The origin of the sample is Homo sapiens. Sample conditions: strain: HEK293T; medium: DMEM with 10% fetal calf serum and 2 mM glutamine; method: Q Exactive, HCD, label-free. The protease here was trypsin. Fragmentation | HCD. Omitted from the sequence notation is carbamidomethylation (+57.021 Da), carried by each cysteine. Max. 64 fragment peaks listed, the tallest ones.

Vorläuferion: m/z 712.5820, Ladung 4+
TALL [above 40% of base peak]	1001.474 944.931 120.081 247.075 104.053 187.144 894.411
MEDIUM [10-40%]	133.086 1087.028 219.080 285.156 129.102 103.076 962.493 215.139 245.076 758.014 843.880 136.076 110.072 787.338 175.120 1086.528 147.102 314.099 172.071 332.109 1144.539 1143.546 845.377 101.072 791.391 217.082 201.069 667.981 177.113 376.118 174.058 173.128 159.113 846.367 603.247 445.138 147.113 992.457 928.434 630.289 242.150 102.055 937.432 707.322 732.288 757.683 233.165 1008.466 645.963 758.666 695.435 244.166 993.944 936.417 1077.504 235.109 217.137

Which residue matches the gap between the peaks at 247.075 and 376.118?
The interval measures 129.043 and matches glutamate (E), residue mass 129.043.

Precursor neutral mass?
Computed: 2846.299 Da. Method: (m/z − 1.00728) × 4.

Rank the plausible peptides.
1. MDESVNGILTTLCNHSFHSQCLQR [99%]

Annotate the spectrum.
101.072: Q immonium
102.055: E immonium
104.053: M immonium
110.072: H immonium
120.081: F immonium
172.071: NG internal
175.120: y1+
187.144: LT-CO internal
215.139: LT internal
217.082: ES internal
219.080: a2+
235.109: SF internal
242.150: LQ internal
245.076: DE internal
247.075: b2+
285.156: NGI internal
314.099: DES-H2O internal
332.109: DES internal
376.118: b3+
445.138: b4-H2O+
630.289: y15+++
667.981: y16+++
707.322: y11++
758.014: b20+++
787.338: y12++
791.391: y6+
843.880: y13++
846.367: b8+
894.411: y14++
928.434: y7+
936.417: y15-NH3++
944.931: y15++
992.457: y16-H2O++
1001.474: y16++
1077.504: y18-H2O++
1086.528: y18++
1087.028: y18++ isotope
1143.546: y19++
1144.539: b11-NH3+

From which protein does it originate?
BRCA1-associated protein (BRAP, Q7Z569), residues 271 to 294.

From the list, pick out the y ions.
y1, y6, y7, y11, y12, y13, y14, y15, y16, y18 and y19.

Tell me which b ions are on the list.
b2, b3, b8 and b20.

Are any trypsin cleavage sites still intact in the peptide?
No, none.